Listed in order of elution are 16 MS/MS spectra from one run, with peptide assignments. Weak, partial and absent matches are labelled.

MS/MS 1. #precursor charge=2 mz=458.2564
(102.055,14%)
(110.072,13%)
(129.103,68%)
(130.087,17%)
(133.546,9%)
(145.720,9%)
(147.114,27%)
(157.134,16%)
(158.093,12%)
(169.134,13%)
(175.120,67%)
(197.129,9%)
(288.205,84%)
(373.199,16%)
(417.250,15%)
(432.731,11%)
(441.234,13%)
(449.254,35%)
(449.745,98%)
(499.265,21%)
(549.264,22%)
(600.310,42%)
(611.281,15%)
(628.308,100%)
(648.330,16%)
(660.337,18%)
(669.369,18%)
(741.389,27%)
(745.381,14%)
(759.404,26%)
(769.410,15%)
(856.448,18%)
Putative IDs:
1. RVNEEIR: near certain
Calculated mass: 914.4934 Da; Share of listed intensity explained: 64%; Neutral mass: 914.498 Da
Peak labels:
628.308	b5
449.745	prec-NH3 2+
288.205	y2
175.120	y1
600.310	a5
449.254	prec-H2O 2+
741.389	b6
759.404	y6
499.265	b4
660.337	y5
417.250	y3
611.281	b5-NH3
102.055	E immonium
158.093	y1-NH3

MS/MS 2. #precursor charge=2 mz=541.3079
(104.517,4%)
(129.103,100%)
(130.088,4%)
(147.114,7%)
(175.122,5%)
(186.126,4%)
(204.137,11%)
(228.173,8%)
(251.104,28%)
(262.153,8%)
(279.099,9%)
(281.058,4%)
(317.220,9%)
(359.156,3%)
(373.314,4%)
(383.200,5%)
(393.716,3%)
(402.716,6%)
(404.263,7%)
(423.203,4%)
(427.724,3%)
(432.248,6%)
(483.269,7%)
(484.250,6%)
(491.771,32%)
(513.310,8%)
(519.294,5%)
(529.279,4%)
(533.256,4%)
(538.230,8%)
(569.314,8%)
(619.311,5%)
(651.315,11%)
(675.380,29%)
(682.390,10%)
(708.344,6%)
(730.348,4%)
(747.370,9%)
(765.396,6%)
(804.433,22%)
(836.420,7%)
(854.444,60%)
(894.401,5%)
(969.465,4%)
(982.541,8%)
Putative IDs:
1. VKGDIHDIGK: near certain
Calculated mass: 1080.5928 Da; Share of listed intensity explained: 59%; Neutral mass: 1080.601 Da
Peak labels:
129.103	y1-H2O
854.444	y8
491.771	y9 2+
204.137	y2
682.390	y6
317.220	y3
228.173	b2
513.310	b5
569.314	y5
982.541	y9
147.114	y1
836.420	y8-H2O
432.248	y4
765.396	b7
383.200	b7 2+
186.126	y2-H2O
423.203	GDIH internal
130.088	y1-NH3
427.724	y8 2+

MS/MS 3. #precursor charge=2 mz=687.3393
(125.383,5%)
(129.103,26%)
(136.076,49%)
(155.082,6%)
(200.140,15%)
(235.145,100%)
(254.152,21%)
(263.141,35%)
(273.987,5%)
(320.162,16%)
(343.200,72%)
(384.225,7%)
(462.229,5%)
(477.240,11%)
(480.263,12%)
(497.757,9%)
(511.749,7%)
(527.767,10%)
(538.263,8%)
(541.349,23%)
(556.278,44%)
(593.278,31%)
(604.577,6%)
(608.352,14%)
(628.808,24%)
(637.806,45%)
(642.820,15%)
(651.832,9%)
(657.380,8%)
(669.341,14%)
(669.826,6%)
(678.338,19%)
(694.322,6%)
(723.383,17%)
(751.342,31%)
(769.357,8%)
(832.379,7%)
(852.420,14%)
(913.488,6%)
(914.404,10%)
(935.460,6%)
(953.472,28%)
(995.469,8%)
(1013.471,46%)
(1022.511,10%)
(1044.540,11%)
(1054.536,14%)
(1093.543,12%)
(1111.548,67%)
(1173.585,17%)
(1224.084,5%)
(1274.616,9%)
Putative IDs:
1. VYGTTEDKHPGVA: near certain
Calculated mass: 1372.6623 Da; Share of listed intensity explained: 73%; Neutral mass: 1372.664 Da
Peak labels:
235.145	a2
343.200	y4
1111.548	y11
136.076	Y immonium
1013.471	b9-H2O
637.806	y12 2+
556.278	y11 2+
263.141	b2
593.278	b11 2+
953.472	y9
628.808	y12-H2O 2+
254.152	PGV internal
678.338	prec-H2O 2+
723.383	y7
320.162	b3
642.820	b12 2+
608.352	y6
852.420	y8
1054.536	y10
480.263	y5
1093.543	y11-H2O
477.240	y9 2+
527.767	y10 2+
1274.616	y12
935.460	y9-H2O
155.082	PG internal

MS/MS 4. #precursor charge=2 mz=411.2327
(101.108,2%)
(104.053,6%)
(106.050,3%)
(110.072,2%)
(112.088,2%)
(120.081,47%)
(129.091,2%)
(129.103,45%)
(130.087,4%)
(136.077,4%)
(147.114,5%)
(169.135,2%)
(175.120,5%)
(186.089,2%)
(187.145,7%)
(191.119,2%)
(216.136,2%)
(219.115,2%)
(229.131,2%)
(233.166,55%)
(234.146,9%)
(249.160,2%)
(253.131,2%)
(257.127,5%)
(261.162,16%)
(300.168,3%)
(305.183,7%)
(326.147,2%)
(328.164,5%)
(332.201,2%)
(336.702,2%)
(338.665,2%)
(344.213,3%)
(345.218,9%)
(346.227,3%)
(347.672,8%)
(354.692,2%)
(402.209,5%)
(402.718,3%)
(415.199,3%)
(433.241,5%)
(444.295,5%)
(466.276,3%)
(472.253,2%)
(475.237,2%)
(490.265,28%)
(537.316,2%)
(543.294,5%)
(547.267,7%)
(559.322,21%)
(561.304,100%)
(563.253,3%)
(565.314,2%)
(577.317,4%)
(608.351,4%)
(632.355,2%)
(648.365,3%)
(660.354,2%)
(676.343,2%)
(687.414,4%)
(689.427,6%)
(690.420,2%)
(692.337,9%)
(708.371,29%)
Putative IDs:
1. LFAGGAASK: near certain
Calculated mass: 820.4443 Da; Share of listed intensity explained: 70%; Neutral mass: 820.451 Da
Peak labels:
561.304	y7
233.166	a2
120.081	F immonium
129.103	y1-H2O
708.371	y8
490.265	y6
261.162	b2
234.146	y2
305.183	y3
257.127	AGGA internal
147.114	y1
433.241	y5
543.294	y7-H2O
130.087	y1-NH3
402.718	prec-NH3 2+
191.119	FA-CO internal
216.136	y2-H2O
354.692	y8 2+
186.089	AGG internal
472.253	y6-H2O
101.108	K immonium
219.115	FA internal
332.201	b3

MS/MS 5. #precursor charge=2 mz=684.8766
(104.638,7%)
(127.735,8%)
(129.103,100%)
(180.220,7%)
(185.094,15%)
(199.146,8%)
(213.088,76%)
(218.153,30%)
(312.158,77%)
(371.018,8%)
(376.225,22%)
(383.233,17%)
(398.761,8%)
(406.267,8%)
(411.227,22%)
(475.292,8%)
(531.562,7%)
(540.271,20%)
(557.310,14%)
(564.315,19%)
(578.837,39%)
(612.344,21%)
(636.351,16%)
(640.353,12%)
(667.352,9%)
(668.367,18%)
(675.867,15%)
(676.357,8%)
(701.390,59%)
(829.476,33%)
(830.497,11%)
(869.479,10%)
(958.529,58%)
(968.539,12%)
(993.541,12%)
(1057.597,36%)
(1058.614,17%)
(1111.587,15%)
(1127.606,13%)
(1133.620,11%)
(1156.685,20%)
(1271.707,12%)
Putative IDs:
1. PDVVEKPEVGTKA: near certain
Calculated mass: 1367.7296 Da; Share of listed intensity explained: 67%; Neutral mass: 1367.739 Da
Peak labels:
312.158	b3
213.088	b2
701.390	y7
958.529	y9
578.837	y11 2+
1057.597	y10
829.476	y8
218.153	y2
411.227	b4
376.225	y4
612.344	PEVGTK internal
540.271	b5
668.367	b6
383.233	a4
636.351	y12 2+
675.867	prec-H2O 2+
185.094	a2
640.353	b12 2+
993.541	b9
1271.707	y12
475.292	y5
199.146	VV internal

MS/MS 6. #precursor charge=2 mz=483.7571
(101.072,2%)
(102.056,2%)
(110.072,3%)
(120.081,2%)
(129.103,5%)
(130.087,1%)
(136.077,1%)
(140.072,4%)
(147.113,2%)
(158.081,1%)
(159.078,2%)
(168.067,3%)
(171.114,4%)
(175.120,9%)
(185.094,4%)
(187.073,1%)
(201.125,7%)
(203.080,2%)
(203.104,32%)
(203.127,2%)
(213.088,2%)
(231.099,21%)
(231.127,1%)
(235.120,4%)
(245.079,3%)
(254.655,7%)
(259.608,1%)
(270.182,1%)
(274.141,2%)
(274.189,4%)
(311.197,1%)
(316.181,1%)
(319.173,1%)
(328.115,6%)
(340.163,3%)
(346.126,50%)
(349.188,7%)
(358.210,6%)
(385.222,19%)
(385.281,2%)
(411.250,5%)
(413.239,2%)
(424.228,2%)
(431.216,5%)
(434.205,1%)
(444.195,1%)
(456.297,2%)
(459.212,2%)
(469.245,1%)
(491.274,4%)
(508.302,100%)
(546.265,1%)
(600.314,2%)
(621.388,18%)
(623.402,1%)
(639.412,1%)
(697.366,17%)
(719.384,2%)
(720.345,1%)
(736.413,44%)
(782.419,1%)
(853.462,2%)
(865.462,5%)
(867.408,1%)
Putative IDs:
1. TEDIPHVR: near certain
Calculated mass: 965.4930 Da; Share of listed intensity explained: 73%; Neutral mass: 965.500 Da
Peak labels:
508.302	y4
346.126	b3
736.413	y6
203.104	a2
231.099	b2
621.388	y5
175.120	y1
254.655	y4 2+
328.115	b3-H2O
431.216	a4
411.250	y3
865.462	y7
491.274	y4-NH3
235.120	PH internal
274.189	y2
245.079	ED internal
110.072	H immonium
424.228	y7-H2O 2+
102.056	E immonium
719.384	y6-NH3
459.212	b4
213.088	b2-H2O
311.197	y5 2+

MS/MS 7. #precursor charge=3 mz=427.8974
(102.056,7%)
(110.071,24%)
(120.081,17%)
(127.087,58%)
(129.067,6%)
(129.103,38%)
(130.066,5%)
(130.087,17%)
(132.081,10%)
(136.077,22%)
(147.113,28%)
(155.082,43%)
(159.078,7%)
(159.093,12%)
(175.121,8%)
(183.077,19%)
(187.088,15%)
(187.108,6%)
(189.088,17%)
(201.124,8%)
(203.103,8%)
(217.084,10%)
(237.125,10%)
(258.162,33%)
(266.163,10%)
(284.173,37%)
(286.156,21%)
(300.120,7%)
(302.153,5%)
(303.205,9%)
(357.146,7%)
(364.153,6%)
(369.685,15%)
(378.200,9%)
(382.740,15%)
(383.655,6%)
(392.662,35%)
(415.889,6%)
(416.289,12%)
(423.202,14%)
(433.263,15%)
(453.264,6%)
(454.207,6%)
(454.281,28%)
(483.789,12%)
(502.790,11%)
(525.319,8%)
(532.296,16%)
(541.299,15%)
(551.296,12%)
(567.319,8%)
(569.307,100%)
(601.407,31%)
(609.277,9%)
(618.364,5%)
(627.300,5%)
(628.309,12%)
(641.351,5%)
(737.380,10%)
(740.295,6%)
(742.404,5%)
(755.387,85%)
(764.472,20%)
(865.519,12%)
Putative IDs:
1. EADTTYGKIGVK: near certain
Calculated mass: 1280.6612 Da; Share of listed intensity explained: 26%; Neutral mass: 1280.670 Da
Peak labels:
129.103	y1-H2O
601.407	y6
147.113	y1
136.077	Y immonium
764.472	y7
183.077	b2-H2O
130.087	y1-NH3
532.296	y10-H2O 2+
541.299	y10 2+
433.263	y8 2+
382.740	y7 2+
865.519	y8
483.789	y9 2+
416.289	y4
303.205	y3
102.056	a1

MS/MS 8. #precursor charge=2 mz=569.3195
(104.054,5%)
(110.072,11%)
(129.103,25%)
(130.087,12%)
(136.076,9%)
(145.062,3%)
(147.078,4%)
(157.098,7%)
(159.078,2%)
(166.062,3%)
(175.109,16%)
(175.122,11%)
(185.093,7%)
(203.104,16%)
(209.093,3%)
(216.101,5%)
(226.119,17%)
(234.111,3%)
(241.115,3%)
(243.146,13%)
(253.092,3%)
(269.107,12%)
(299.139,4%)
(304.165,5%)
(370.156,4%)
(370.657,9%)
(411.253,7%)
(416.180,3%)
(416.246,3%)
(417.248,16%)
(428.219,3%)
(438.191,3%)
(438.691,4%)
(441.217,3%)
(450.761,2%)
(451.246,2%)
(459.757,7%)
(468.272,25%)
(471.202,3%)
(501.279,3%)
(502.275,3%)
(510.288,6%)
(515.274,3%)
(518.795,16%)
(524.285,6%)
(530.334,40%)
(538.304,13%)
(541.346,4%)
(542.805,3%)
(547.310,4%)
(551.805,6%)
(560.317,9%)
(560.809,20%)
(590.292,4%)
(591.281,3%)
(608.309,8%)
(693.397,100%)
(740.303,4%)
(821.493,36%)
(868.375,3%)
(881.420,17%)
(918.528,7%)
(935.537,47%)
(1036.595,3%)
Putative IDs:
1. TTNKYLLER: near certain
Calculated mass: 1136.6190 Da; Share of listed intensity explained: 66%; Neutral mass: 1136.624 Da
Peak labels:
693.397	y5
935.537	y7
530.334	y4
821.493	y6
468.272	y7 2+
560.809	prec-NH3 2+
518.795	y8 2+
417.248	y3
203.104	b2
175.109	a2
243.146	NK internal
175.122	y1
560.317	prec-H2O 2+
136.076	Y immonium
608.309	b5
185.093	b2-H2O
411.253	y6 2+
459.757	y7-NH3 2+
510.288	y8-NH3 2+
304.165	y2
216.101	TN internal
299.139	b3-H2O
590.292	b5-H2O
1036.595	y8
591.281	b5-NH3
428.219	b4-NH3

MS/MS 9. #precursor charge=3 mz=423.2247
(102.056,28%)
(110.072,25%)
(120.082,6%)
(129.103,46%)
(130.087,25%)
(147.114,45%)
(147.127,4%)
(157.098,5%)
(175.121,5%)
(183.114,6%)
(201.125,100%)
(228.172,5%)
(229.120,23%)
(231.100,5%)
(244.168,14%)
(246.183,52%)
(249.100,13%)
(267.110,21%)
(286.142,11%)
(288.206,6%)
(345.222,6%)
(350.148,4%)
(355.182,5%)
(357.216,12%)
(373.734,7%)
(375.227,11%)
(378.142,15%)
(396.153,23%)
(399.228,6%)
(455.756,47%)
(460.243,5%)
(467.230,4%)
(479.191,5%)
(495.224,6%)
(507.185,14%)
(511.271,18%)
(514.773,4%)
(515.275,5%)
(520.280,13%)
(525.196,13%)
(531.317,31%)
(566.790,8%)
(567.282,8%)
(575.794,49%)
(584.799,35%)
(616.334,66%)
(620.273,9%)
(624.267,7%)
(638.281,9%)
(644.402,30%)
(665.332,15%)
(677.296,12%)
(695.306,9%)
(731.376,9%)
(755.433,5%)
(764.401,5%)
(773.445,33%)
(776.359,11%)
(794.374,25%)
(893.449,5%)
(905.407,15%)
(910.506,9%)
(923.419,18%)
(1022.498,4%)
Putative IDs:
1. VEEHELGVEVK: near certain
Calculated mass: 1266.6456 Da; Share of listed intensity explained: 74%; Neutral mass: 1266.652 Da
Peak labels:
201.125	a2
246.183	y2
575.794	y10-H2O 2+
455.756	y8 2+
129.103	y1-H2O
147.114	y1
584.799	y10 2+
773.445	y7
531.317	y5
644.402	y6
102.056	E immonium
130.087	y1-NH3
794.374	b7
110.072	H immonium
396.153	EEH internal
229.120	b2
267.110	EH internal
511.271	y9-H2O 2+
378.142	EEH-H2O internal
520.280	y9 2+
525.196	EEHE internal
249.100	EH-H2O internal
357.216	y3-H2O
286.142	GVE internal
776.359	b7-H2O
375.227	y3
910.506	y8
624.267	b5
495.224	b4
399.228	ELGV internal
755.433	y7-H2O
228.172	y2-H2O
893.449	b8
157.098	GV internal
467.230	a4

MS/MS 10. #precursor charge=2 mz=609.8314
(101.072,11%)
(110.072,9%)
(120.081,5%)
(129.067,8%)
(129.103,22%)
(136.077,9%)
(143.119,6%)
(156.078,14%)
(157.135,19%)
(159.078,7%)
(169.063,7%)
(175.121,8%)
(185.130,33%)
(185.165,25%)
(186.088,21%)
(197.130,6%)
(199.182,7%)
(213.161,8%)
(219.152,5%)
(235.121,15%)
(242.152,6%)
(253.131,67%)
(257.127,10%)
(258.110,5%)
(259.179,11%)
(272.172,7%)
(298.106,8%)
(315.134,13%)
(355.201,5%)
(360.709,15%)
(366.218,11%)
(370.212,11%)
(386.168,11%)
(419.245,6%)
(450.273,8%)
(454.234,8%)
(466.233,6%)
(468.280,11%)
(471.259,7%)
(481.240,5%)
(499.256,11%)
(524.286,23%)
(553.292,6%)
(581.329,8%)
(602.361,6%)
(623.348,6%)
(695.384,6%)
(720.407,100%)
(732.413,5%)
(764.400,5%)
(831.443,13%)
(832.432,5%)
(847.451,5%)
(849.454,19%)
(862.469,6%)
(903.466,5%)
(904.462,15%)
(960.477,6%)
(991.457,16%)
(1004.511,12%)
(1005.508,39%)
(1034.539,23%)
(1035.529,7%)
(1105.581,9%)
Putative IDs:
1. LAGQEPVGTLPH: near certain
Calculated mass: 1217.6404 Da; Share of listed intensity explained: 65%; Neutral mass: 1217.648 Da
Peak labels:
720.407	y7
253.131	y2
185.130	b2
524.286	y5
1034.539	y10
186.088	GQ internal
157.135	a2
849.454	y8
235.121	y2-H2O
360.709	y7 2+
156.078	y1
315.134	GQE internal
831.443	y8-H2O
101.072	Q immonium
370.212	b4
366.218	y3
499.256	b5
386.168	AGQE internal
257.127	AGQ internal
110.072	H immonium
1105.581	y11
454.234	QEPV internal
129.067	AG internal
159.078	GT internal
471.259	a5
553.292	y11 2+
197.130	PV internal
960.477	y9-NH3
242.152	b3
623.348	y6
695.384	b7
355.201	PVGT internal
258.110	QE internal
481.240	b5-H2O

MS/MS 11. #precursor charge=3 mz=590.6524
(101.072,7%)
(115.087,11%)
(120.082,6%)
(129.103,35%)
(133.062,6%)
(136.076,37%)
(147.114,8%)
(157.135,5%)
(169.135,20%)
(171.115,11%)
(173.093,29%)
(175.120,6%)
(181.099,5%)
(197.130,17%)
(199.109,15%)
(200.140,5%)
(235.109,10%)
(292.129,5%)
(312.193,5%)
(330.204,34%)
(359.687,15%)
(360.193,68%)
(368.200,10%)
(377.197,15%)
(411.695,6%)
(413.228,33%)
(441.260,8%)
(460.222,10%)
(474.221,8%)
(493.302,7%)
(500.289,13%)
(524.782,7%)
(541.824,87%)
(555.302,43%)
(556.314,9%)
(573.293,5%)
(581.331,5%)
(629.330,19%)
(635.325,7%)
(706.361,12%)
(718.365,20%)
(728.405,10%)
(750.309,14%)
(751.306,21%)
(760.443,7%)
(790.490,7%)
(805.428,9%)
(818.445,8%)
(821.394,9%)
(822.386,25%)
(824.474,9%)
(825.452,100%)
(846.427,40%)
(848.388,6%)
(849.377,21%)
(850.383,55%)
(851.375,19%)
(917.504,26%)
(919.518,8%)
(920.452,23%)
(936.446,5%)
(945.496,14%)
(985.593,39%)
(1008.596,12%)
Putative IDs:
1. RVGGANYQVPVEVRPE: near certain
Calculated mass: 1768.9220 Da; Share of listed intensity explained: 33%; Neutral mass: 1768.935 Da
Peak labels:
825.452	y7
555.302	b6
846.427	b8
136.076	Y immonium
413.228	y7 2+
917.504	a9
718.365	b7
629.330	y5
359.687	b7 2+
945.496	b9
500.289	y4
728.405	y6
441.260	b5
101.072	Q immonium
120.082	b2-NH3 2+

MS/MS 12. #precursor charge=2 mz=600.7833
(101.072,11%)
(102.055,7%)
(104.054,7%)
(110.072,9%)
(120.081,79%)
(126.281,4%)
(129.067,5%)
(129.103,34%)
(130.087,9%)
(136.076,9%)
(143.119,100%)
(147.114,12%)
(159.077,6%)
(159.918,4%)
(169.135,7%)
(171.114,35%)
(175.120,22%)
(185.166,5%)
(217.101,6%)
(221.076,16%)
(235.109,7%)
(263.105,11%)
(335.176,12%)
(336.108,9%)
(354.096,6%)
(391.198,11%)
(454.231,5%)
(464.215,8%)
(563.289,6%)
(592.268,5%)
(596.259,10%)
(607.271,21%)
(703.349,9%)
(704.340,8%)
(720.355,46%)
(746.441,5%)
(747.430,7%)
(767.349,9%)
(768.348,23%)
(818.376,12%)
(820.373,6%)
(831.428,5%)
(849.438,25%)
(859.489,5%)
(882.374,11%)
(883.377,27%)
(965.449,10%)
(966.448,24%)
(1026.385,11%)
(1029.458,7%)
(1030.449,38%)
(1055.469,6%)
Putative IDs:
1. AVFDGM(+15.99)VEGMK isolated at M+1: near certain
Calculated mass: 1198.5362 Da; Share of listed intensity explained: 55%; Neutral mass: 1199.552 Da (M+1 peak)
Peak labels:
143.119	a2
120.081	F immonium
171.114	b2
129.103	y1-H2O
883.377	y8 isotope
966.448	y9-CH4SO isotope
768.348	y7 isotope
818.376	y8-CH4SO
147.114	y1
335.176	y3
882.374	y8
965.449	y9-CH4SO
130.087	y1-NH3
703.349	y7-CH4SO
767.349	y7
464.215	y4
102.055	E immonium
104.054	M immonium
563.289	y5

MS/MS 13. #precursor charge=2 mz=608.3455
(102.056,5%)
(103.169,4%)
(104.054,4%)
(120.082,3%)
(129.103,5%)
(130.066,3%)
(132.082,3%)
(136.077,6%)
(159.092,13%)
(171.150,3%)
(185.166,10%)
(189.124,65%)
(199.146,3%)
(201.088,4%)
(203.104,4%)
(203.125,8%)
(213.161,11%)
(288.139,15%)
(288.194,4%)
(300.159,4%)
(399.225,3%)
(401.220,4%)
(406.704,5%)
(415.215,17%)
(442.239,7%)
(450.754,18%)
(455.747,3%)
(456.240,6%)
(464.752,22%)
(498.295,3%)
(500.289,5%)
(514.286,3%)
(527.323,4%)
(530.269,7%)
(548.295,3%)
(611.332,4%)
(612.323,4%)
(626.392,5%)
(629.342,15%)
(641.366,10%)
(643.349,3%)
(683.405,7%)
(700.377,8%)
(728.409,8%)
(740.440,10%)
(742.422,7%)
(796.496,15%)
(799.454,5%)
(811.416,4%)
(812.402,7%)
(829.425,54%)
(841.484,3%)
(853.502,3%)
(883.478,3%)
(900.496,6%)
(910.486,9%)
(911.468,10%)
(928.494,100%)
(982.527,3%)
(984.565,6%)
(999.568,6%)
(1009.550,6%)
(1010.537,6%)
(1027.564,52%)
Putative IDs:
1. WTNKVAEVVLG: near certain
Calculated mass: 1214.6659 Da; Share of listed intensity explained: 77%; Neutral mass: 1214.676 Da
Peak labels:
928.494	b8
189.124	y2
829.425	b7
1027.564	b9
464.752	b8 2+
415.215	b7 2+
288.139	b2
796.496	y8-H2O
629.342	b5
159.092	W immonium
213.161	VL internal
185.166	VL-CO internal
911.468	b8-NH3
910.486	b8-H2O
700.377	b6
812.402	b7-NH3
530.269	b4
1010.537	b9-NH3
456.240	b8-NH3 2+
999.568	a9
900.496	a8
1009.550	b9-H2O
102.056	E immonium
406.704	b7-NH3 2+
300.159	VAE internal
611.332	b5-H2O
288.194	y3
811.416	b7-H2O
201.088	AE internal
612.323	b5-NH3
514.286	b9 2+
455.747	b8-H2O 2+
399.225	VAEV internal
498.295	y5-H2O
171.150	VV-CO internal
199.146	VV internal

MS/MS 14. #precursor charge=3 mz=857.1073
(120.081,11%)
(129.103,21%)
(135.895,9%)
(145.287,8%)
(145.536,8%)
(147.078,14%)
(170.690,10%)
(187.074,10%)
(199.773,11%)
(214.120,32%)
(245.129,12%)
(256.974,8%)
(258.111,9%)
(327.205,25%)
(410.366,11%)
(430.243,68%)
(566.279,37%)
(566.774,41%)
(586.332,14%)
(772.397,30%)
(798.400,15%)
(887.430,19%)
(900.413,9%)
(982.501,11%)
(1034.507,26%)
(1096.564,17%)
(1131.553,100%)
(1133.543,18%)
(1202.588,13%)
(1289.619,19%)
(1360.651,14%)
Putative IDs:
1. VNIIDDGALAGGIASAPFDGEGVPTGR: near certain
Calculated mass: 2568.2820 Da; Share of listed intensity explained: 71%; Neutral mass: 2568.300 Da
Peak labels:
1131.553	y11
430.243	y4
566.279	y11 2+
214.120	b2
772.397	y8
1034.507	y10
327.205	b3
887.430	y9
1289.619	y13
1096.564	b12
798.400	b8
1360.651	y14
586.332	y6
1202.588	y12
245.129	PF internal
120.081	F immonium
187.074	GE internal

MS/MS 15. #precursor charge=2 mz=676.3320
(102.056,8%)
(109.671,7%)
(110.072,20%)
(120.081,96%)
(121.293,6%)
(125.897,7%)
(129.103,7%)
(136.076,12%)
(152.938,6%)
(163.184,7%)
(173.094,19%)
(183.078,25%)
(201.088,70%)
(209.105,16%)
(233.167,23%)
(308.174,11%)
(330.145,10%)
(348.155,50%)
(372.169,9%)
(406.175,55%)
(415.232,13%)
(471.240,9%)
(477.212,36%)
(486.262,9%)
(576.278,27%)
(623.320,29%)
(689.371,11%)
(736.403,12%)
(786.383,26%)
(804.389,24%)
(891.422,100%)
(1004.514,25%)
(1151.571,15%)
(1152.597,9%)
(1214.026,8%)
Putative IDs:
1. EAFLSDIVAHYS: near certain
Calculated mass: 1350.6456 Da; Share of listed intensity explained: 81%; Neutral mass: 1350.649 Da
Peak labels:
891.422	y8
120.081	F immonium
201.088	b2
406.175	y3
348.155	b3
477.212	y4
576.278	y5
786.383	y7-H2O
1004.514	y9
183.078	b2-H2O
804.389	y7
110.072	H immonium
173.094	a2
209.105	AH internal
1151.571	y10
136.076	Y immonium
689.371	y6
308.174	VAH internal
330.145	b3-H2O
372.169	AHY internal
102.056	a1

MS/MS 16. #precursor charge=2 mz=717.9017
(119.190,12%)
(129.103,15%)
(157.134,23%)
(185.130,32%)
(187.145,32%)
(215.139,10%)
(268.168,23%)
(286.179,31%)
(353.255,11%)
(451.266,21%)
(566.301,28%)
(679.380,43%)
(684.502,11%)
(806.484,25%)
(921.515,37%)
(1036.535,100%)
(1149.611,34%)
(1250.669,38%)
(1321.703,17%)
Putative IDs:
1. LATLED(+14.02)VIDIYR: likely
2. LATLE(+14.02)DVIDIYR: long shot
Same sequence; the site is what is uncertain.
Neutral mass: 1433.789 Da
Peak labels, assuming the first:
1036.535	y8
679.380	y5
1250.669	y10
1149.611	y9
187.145	TL-CO internal
185.130	b2
286.179	b3
566.301	y4
268.168	b3-H2O
157.134	a2
451.266	y3
1321.703	y11
215.139	TL internal

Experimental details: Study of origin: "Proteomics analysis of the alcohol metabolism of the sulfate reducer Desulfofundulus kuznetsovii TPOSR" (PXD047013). The origin of the sample is Desulfofundulus sp. TPOSR. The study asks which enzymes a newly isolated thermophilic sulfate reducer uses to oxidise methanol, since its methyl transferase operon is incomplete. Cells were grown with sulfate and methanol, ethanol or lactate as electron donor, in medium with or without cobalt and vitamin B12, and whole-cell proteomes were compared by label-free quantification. Conditions of this sample: strain: TPOSR (DSM 110707); genome: GCF_011393055.1; material: cells; treatment: methanol (20 mM) as electron donor; time: mid-exponential phase. Cleavage enzyme: trypsin. Mass spectrometer: Orbitrap Exploris 480. Fragmentation method: HCD.